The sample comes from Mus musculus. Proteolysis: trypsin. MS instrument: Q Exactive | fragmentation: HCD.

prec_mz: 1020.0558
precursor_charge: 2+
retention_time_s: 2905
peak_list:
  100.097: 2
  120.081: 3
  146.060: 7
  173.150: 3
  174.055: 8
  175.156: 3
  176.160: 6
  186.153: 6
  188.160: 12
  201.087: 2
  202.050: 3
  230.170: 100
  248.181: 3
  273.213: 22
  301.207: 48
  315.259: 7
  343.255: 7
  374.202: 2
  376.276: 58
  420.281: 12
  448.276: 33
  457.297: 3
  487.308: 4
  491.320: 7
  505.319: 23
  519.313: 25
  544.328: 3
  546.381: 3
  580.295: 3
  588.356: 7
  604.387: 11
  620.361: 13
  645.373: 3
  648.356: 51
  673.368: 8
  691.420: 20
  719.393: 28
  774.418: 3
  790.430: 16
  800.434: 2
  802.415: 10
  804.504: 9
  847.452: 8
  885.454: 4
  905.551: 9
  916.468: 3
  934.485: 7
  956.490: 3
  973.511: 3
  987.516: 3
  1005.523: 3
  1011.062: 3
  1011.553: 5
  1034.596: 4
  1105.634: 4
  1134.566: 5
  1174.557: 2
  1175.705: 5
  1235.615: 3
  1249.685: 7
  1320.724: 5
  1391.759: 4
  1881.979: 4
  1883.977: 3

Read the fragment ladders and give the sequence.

Precursor record: m/z 1020.0558 | charge 2+ | neutral mass 2038.097 Da.

For the y series, read from the C-terminus and start from water plus a proton (19.018):
y1 376.276: +357.258 = K(+229.16)
y2 505.319: +129.043 = E
y3 604.387: +99.068 = V
y4 691.420: +87.033 = S
y5 804.504: +113.084 = L/I
y6 905.551: +101.047 = T
y7 1034.596: +129.045 = E
y8 1105.634: +71.038 = A
y10 1249.685: +144.051 = a gap that could be G + S
y11 1320.724: +71.039 = A
y12 1391.759: +71.035 = A
Subtract the last y ion from the whole peptide (MH+): 647.35 = residues not identified by this step

b ladder as read from the N-terminus, with a proton (1.007) as the base:
b1 301.207: +300.200 = A with the terminal +229.16
b2 448.276: +147.069 = F
b3 519.313: +71.037 = A
b4 648.356: +129.043 = E
b5 719.393: +71.037 = A
b6 790.430: +71.037 = A
b7 847.452: +57.022 = G
b8 934.485: +87.033 = S
b9 1005.523: +71.038 = A
b10 1134.566: +129.043 = E
b11 1235.615: +101.049 = T

(tmt)-AFAEAAGSAETLSVEK(tmt) matches; calculated mass 2038.099 Da. The masses do not tell L from I, so that choice is not read from the ladders.

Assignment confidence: 99%
Explained peaks: 376.28 y1, 505.32 y2, 604.39 y3, 691.42 y4, 804.50 y5, 905.55 y6, 1034.60 y7, 1105.63 y8, 1249.69 y10, 1320.72 y11, 1391.76 y12, 301.21 b1, 448.28 b2, 519.31 b3, 648.36 b4, 719.39 b5, 790.43 b6, 847.45 b7, 934.49 b8, 1005.52 b9, 1134.57 b10, 1235.62 b11, 487.31 y2-H2O, 916.47 b8-H2O, 987.52 b9-H2O, 273.21 a1, 420.28 a2, 491.32 a3, 620.36 a4, 1011.55 precursor-NH3 2+, 201.09 int(AE), 120.08 immonium F, 230.17 tag ion